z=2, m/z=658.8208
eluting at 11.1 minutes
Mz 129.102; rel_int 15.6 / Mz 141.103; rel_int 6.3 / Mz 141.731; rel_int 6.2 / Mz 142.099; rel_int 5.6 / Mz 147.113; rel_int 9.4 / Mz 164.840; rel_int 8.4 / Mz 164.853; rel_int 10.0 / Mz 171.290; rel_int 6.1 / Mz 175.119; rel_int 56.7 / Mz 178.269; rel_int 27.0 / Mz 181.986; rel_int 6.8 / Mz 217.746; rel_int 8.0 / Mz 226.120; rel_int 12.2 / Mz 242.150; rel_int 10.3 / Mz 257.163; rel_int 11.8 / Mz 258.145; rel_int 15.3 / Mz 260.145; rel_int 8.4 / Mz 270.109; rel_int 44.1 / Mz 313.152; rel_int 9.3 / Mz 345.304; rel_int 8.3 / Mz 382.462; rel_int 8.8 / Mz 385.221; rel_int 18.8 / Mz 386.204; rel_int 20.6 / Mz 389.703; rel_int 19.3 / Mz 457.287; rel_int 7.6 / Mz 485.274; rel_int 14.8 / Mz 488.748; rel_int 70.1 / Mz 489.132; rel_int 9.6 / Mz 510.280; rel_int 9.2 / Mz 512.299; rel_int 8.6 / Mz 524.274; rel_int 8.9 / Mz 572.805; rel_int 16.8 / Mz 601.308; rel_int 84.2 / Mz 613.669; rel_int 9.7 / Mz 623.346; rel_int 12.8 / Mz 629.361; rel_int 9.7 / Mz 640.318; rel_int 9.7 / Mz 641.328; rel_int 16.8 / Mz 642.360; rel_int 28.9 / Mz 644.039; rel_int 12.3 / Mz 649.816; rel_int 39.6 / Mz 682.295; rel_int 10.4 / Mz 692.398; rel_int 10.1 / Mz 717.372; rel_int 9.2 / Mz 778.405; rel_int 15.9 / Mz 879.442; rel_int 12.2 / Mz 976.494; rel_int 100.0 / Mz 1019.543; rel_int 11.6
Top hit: DGPAPTHELSHR (0.99)
Elemental formula: C55H85N19O19 | Calculated mass: 1315.6269 Da | Explained intensity: 57% | Bonds covered: 9 of 11 | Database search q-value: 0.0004 | Organism: Mus musculus | Observed mass: 1315.627 Da
What each peak is:
Mz 129.102; rel_int 15.6; id ? / Mz 141.103; rel_int 6.3; id ? / Mz 141.731; rel_int 6.2; id ? / Mz 142.099; rel_int 5.6; id ? / Mz 147.113; rel_int 9.4; id ? / Mz 164.840; rel_int 8.4; id ? / Mz 164.853; rel_int 10.0; id ? / Mz 171.290; rel_int 6.1; id ? / Mz 175.119; rel_int 56.7; id y1 / Mz 178.269; rel_int 27.0; id ? / Mz 181.986; rel_int 6.8; id ? / Mz 217.746; rel_int 8.0; id ? / Mz 226.120; rel_int 12.2; id int GPA / Mz 242.150; rel_int 10.3; id ? / Mz 257.163; rel_int 11.8; id ? / Mz 258.145; rel_int 15.3; id ? / Mz 260.145; rel_int 8.4; id ? / Mz 270.109; rel_int 44.1; id b3 / Mz 313.152; rel_int 9.3; id ? / Mz 345.304; rel_int 8.3; id ? / Mz 382.462; rel_int 8.8; id ? / Mz 385.221; rel_int 18.8; id ? / Mz 386.204; rel_int 20.6; id ? / Mz 389.703; rel_int 19.3; id y6^2 / Mz 457.287; rel_int 7.6; id ? / Mz 485.274; rel_int 14.8; id ? / Mz 488.748; rel_int 70.1; id y8^2 / Mz 489.132; rel_int 9.6; id ? / Mz 510.280; rel_int 9.2; id ? / Mz 512.299; rel_int 8.6; id y4 / Mz 524.274; rel_int 8.9; id y9^2 / Mz 572.805; rel_int 16.8; id y10^2 / Mz 601.308; rel_int 84.2; id y11^2 / Mz 613.669; rel_int 9.7; id ? / Mz 623.346; rel_int 12.8; id ? / Mz 629.361; rel_int 9.7; id ? / Mz 640.318; rel_int 9.7; id ? / Mz 641.328; rel_int 16.8; id y5 / Mz 642.360; rel_int 28.9; id ? / Mz 644.039; rel_int 12.3; id ? / Mz 649.816; rel_int 39.6; id precursor-H2O^2 / Mz 682.295; rel_int 10.4; id ? / Mz 692.398; rel_int 10.1; id ? / Mz 717.372; rel_int 9.2; id ? / Mz 778.405; rel_int 15.9; id y6 / Mz 879.442; rel_int 12.2; id y7 / Mz 976.494; rel_int 100.0; id y8 / Mz 1019.543; rel_int 11.6; id ?

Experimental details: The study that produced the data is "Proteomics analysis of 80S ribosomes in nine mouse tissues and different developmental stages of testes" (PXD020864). Organism(s): Mus musculus. Sample details: material: testis; time: 4 weeks postnatal; extract: 80S ribosome (monosome) proteins. Proteins were digested with trypsin. For these measurements the instrument was Orbitrap Fusion Lumos and fragmentation was done by HCD.